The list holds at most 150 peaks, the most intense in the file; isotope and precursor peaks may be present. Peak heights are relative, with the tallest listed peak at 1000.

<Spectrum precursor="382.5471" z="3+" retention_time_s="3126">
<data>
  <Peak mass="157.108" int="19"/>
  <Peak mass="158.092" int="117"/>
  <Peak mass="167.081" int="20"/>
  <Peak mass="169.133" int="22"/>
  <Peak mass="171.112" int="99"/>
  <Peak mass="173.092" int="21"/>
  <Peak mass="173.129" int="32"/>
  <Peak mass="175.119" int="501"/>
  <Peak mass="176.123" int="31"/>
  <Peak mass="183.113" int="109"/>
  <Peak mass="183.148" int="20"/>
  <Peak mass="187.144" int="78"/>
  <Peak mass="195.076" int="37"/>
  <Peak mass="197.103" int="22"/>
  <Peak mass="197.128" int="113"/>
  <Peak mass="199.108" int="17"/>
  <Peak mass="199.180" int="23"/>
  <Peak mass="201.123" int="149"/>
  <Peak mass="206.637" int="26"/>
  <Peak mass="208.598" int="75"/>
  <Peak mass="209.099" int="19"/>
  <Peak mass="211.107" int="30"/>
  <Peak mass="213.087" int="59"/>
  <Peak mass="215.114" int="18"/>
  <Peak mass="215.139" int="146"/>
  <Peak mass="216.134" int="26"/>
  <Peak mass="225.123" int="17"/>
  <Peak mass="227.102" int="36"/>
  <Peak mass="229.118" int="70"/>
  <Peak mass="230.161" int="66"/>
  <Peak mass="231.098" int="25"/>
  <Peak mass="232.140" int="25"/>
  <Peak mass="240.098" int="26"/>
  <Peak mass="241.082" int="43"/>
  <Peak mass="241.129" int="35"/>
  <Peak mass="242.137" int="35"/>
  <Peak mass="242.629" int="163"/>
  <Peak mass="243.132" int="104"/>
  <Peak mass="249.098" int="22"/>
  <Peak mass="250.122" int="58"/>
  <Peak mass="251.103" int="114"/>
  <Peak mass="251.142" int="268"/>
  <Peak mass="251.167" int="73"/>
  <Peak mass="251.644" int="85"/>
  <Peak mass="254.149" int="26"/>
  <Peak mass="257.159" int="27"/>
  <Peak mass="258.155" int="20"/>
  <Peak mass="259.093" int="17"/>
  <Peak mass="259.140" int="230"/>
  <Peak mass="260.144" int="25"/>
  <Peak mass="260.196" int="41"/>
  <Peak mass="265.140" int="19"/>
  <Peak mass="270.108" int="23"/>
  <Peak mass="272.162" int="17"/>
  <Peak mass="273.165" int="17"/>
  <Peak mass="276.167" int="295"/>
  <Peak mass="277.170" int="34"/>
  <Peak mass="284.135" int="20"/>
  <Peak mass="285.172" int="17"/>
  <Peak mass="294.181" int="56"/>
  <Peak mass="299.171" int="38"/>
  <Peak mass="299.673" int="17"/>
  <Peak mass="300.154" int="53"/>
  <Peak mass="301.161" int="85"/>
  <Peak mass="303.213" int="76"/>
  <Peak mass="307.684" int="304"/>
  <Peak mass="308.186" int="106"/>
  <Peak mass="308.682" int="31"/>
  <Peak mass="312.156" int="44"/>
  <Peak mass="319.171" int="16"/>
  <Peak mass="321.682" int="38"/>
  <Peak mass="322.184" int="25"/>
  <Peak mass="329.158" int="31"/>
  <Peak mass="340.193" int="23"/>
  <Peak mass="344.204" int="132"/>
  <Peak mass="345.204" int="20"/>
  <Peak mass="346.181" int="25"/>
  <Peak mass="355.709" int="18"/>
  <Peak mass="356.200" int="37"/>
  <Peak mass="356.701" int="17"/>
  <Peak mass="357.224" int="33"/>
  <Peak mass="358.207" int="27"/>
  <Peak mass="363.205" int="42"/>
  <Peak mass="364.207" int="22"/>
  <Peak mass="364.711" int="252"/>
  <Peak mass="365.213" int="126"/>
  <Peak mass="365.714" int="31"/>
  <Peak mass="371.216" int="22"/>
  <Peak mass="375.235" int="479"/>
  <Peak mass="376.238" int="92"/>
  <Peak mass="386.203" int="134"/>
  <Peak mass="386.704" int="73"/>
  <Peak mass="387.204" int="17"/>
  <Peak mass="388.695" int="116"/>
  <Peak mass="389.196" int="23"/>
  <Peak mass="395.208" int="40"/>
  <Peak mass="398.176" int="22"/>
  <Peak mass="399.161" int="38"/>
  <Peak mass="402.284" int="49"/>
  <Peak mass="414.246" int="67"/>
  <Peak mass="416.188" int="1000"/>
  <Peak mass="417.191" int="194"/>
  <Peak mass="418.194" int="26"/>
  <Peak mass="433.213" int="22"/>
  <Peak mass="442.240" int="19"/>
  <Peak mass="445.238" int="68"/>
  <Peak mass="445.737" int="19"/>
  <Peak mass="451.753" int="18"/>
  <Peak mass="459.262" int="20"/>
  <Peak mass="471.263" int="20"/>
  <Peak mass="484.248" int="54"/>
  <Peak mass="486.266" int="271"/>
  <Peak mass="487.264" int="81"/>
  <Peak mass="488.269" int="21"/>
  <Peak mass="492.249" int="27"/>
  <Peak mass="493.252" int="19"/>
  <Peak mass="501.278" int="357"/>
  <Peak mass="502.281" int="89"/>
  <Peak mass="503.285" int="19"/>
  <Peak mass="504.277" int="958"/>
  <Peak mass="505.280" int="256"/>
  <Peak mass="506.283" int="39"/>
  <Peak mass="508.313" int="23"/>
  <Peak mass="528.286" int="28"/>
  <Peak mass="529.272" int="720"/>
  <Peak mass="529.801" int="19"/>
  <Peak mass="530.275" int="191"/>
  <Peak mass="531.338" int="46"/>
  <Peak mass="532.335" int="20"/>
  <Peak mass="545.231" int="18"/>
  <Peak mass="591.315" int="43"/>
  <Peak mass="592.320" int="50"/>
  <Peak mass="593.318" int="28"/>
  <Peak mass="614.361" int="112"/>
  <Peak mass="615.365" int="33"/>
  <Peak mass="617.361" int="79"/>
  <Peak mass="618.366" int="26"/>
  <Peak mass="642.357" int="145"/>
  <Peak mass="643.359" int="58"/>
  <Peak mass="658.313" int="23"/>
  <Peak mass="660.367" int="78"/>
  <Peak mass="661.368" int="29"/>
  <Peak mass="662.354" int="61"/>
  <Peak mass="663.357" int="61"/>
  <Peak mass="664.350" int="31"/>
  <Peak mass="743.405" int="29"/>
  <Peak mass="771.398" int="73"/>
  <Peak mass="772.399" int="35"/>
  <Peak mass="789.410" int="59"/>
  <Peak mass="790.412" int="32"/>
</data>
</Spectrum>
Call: SGRDIIEVTR
Conf.: firm, 99%
Modifications: none
Monoisotopic mass: 1144.6200 Da
Precursor mass error: -0.5 ppm
Backbone bonds with an ion: 8 of 9
Taxon: Ruegeria pomeroyi
Neutral mass: 1144.619 Da
Stretches of unproven order: G2-R3
Annotated peaks:
m/z 157.108: y_1-H2O
m/z 158.092: y_1-NH3
m/z 173.129: internal VT-CO
m/z 175.119: y_1
m/z 176.123: y_1 isotope
m/z 183.113: internal VT-H2O
m/z 201.123: internal VT
m/z 208.598: b_4^2+
m/z 209.099: b_4^2+ isotope
m/z 215.139: internal IE-CO
m/z 225.123: internal IE-H2O
m/z 229.118: internal DI
m/z 243.132: internal IE
m/z 258.155: y_2-H2O
m/z 259.140: y_2-NH3
m/z 260.144: y_2-NH3 isotope
m/z 265.140: b_5^2+
m/z 273.165: a_3
m/z 276.167: y_2
m/z 277.170: y_2 isotope
m/z 284.135: b_3-NH3
m/z 301.161: b_3
m/z 321.682: b_6^2+
m/z 322.184: b_6^2+ isotope
m/z 329.158: internal GRD
m/z 357.224: y_3-H2O
m/z 358.207: y_3-NH3
m/z 375.235: y_3
m/z 376.238: y_3 isotope
m/z 386.203: b_7^2+
m/z 386.704: b_7^2+ isotope
m/z 387.204: b_7^2+ 2nd isotope
m/z 398.176: b_4-H2O
m/z 399.161: b_4-NH3
m/z 416.188: b_4
m/z 417.191: b_4 isotope
m/z 418.194: b_4 2nd isotope
m/z 442.240: internal GRDI
m/z 486.266: b_9^2+
m/z 501.278: a_5
m/z 502.281: a_5 isotope
m/z 503.285: a_5 2nd isotope
m/z 504.277: y_4
m/z 505.280: y_4 isotope
m/z 506.283: y_4 2nd isotope
m/z 529.272: b_5
m/z 529.801: y_9^2+
m/z 530.275: b_5 isotope
m/z 614.361: a_6
m/z 615.365: a_6 isotope
m/z 617.361: y_5
m/z 618.366: y_5 isotope
m/z 642.357: b_6
m/z 643.359: b_6 isotope
m/z 743.405: a_7
m/z 771.398: b_7
m/z 772.399: b_7 isotope

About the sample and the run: Organisms in this study: Alteromonas macleodii and Ruegeria pomeroyi DSS-3. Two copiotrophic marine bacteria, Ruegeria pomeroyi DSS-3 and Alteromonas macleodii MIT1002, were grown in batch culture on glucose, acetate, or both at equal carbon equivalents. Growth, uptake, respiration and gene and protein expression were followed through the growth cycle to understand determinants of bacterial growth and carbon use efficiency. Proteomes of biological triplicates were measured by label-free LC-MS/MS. Experimental condition: strain: DSS-3; material: cells; medium: acetate. The protein sample was treated with trypsin for digestion. What were the spectra measured on? Orbitrap Fusion.